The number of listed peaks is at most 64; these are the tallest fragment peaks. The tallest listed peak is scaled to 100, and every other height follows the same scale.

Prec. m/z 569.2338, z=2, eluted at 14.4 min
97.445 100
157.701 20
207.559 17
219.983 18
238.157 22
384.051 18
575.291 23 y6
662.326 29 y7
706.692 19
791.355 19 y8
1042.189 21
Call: C(cam)GEESGGASQR (prob. 90%)
Modified residues: carbamidomethylation on C1 | Molecular formula: C41H68N16O20S | Explained intensity: 23% | Bonds covered: 3 of 10 | From protein: Pleckstrin homology-like domain family B member 1 (Phldb1, Q6PDH0) | Neutral mass: 1136.453 Da

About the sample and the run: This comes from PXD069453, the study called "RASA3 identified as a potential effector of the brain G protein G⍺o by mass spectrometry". Source species: Mus musculus. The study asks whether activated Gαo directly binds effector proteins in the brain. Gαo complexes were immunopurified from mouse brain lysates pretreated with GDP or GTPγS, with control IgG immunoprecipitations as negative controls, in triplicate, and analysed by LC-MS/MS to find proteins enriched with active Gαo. Recorded for this sample: material: whole brain lysate immunoprecipitate; treatment: anti-Gαo IP, GTPγS; dose: 100 µM nucleotide; extract: gel plug in-gel tryptic digest. The protease here was trypsin. Fragment spectra were generated by HCD and measured on Q Exactive Plus.